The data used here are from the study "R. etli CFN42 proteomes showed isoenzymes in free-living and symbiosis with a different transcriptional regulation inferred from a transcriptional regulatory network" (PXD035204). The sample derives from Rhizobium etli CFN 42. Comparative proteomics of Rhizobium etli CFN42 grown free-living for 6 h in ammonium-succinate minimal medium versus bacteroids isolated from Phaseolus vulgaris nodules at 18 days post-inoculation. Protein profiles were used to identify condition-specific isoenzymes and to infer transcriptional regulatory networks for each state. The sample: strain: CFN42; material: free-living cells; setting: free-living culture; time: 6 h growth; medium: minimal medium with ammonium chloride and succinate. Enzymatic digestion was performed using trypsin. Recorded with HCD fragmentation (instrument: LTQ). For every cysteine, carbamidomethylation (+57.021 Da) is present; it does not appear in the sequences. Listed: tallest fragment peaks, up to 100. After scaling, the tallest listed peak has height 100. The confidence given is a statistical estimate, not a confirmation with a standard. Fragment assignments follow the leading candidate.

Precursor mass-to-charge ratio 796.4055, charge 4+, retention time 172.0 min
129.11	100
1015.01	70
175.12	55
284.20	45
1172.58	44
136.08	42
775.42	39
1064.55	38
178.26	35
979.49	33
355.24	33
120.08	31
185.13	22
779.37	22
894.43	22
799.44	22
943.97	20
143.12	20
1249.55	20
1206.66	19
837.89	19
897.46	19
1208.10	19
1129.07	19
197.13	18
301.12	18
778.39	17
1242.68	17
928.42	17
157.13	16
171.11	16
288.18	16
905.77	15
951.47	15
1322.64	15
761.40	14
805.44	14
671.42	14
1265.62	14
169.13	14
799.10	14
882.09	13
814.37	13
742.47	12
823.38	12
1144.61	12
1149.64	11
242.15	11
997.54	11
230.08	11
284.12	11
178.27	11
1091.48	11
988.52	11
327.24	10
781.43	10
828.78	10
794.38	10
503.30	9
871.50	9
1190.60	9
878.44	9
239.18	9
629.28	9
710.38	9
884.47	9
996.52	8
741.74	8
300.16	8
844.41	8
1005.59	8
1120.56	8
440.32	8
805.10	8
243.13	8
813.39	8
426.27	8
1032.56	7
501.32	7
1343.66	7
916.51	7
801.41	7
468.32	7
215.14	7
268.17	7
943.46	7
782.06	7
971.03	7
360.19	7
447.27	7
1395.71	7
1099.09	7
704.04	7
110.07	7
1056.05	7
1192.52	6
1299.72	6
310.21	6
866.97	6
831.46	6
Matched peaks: immonium H 110.07; a2 143.12; LA-CO internal 157.13; b2 171.11; y1 175.12; LA internal 185.13; IE-CO internal 215.14; ND internal 230.08; VAA internal 242.15; IE internal 243.13; b3 284.20; EVA internal 300.16; AND internal 301.12; a4 327.24; b4 355.24; a5 440.32; b5 468.32; y7-H2O 778.39; y7-NH3 779.37; y22+++ 782.06; y14++ 794.38; y15++ 837.89; b18++ 866.97; y25+++ 882.09; y16++ 894.43; y8 897.46; y26+++ 905.77; y27+++ 943.46; y17++ 943.97; y18++ 979.49; y9 996.52; y19++ 1015.01; y20++ 1064.55; y21-NH3++ 1120.56; y21++ 1129.07; y22++ 1172.58; y11 1190.60; y23++ 1208.10; y24++ 1265.62; y25++ 1322.64
Peptide candidates:
#1 GLLALANDASEVAAVLSHEMGHVTANHGIER: almost certain, 99%
Chemical formula: C135H220N42O45S | Share of listed intensity explained: 48% | Backbone bonds with an ion: 21 of 30 | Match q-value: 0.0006 | Source protein: Metalloprotease protein (RHE_CH04027, Q2K315) | Protein positions: 146-176 | Stretches of unproven order: G1-L2, E19-M20, G21-H22, T24-E30